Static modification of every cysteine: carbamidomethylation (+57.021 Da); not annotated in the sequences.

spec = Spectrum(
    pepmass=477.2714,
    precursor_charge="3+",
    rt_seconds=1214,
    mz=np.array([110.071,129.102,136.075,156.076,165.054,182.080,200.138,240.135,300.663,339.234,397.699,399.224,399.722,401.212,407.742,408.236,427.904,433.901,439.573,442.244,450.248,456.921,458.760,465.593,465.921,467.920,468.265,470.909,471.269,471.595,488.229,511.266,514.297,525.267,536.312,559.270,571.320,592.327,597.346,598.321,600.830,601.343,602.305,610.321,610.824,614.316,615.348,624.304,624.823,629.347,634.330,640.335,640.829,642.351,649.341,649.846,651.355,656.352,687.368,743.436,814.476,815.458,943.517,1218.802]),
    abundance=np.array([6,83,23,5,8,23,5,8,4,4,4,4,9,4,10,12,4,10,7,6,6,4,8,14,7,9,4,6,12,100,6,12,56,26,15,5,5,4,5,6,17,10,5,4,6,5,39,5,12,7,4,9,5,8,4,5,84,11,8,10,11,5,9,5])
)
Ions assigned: 471.595 parent-NH3+++; 651.355 y11++; 514.297 y4; 615.348 y5; 600.830 y10++; 536.312 y9++; 408.236 b7++; 471.269 parent-H2O+++; 814.476 y7; 743.436 y6; 407.742 y7++; 399.722 b7-NH3++; 943.517 y8; 687.368 b6; 642.351 y11-H2O++; 458.760 b8++; 450.248 b8-NH3++; 598.321 b5-H2O; 649.846 b11++; 815.458 b7; 200.138 internal-AK; 597.346 y5-H2O; 592.327 y10-NH3++; 399.224 b7-H2O++
Peptide candidates:
1. KTEKEAKTPREL (prob. 0.99)
PTMs: none
Chemical formula: C61H108N18O21
Calculated monoisotopic mass: 1428.7936 Da
Error: -0.9 ppm
Explained intensity: 53%
Backbone bonds with an ion: 9 of 11
Neutral mass: 1428.792 Da
Order taken from the database: P9-E11

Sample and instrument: The biological material was derived from Homo sapiens. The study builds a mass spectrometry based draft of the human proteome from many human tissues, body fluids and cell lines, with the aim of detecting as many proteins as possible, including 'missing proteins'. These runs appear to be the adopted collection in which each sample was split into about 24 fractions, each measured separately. MS/MS fragmentation: HCD.